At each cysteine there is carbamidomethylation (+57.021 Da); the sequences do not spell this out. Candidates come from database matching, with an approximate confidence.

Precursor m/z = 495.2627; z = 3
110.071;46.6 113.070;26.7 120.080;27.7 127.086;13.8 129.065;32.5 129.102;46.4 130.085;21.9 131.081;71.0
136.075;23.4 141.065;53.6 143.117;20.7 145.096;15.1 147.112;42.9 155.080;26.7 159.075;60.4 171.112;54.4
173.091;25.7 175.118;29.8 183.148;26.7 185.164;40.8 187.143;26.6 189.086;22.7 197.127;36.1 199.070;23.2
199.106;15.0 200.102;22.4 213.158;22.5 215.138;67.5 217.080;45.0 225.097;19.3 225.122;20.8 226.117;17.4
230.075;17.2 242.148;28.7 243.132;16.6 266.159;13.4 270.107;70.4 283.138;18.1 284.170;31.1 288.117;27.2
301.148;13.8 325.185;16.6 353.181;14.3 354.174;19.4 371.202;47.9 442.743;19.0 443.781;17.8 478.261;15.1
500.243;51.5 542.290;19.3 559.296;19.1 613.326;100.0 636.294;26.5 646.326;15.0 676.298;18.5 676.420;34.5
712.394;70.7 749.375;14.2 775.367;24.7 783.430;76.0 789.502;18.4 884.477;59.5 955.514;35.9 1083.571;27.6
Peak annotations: 613.326 is y5, 783.430 is y7, 131.081 is a2, 712.394 is y6, 270.107 is b3-H2O, 215.138 is internal EL-CO, 159.075 is b2, 884.477 is y8, 171.112 is internal LG, 141.065 is b2-H2O, 500.243 is y4, 371.202 is y3, 110.071 is imm(H), 129.102 is y1-H2O, 217.080 is internal SE, 147.112 is y1, 185.164 is internal VI-CO, 955.514 is y9, 129.065 is internal GA, 284.170 is y2, 242.148 is internal LGA, 1083.571 is y11, 288.117 is b3, 155.080 is internal AT-H2O, 173.091 is internal AT, 199.070 is internal SE-H2O, 189.086 is internal SE-CO, 213.158 is internal VI, 200.102 is internal GAA, 130.085 is y1-NH3, 225.122 is internal EL-H2O, 143.117 is internal LG-CO, 354.174 is y3-NH3, 225.097 is internal SH, 542.290 is y11^2+, 442.743 is y8^2+, 243.132 is internal EL, 145.096 is internal AT-CO, 478.261 is y9^2+, 301.148 is internal GAAT, 266.159 is y2-H2O
Likeliest peptide: ASELGAATAVIESHK, probability 0.99
PTMs: none; Elemental formula: C63H106N18O23; Calculated mass: 1482.7678 Da; Intensity explained: 76%; Bond coverage: 12 of 14; Organism: Sparus aurata; Measured neutral mass: 1482.766 Da; Residues whose order the peaks leave open: A1-S2, G5-A6

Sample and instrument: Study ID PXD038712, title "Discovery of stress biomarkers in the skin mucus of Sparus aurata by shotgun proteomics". The sample material stems from Sparus aurata. Experimental condition: material: skin mucus; treatment: hypoxia. The protease here was trypsin. The experiment used Q Exactive as its mass spectrometer.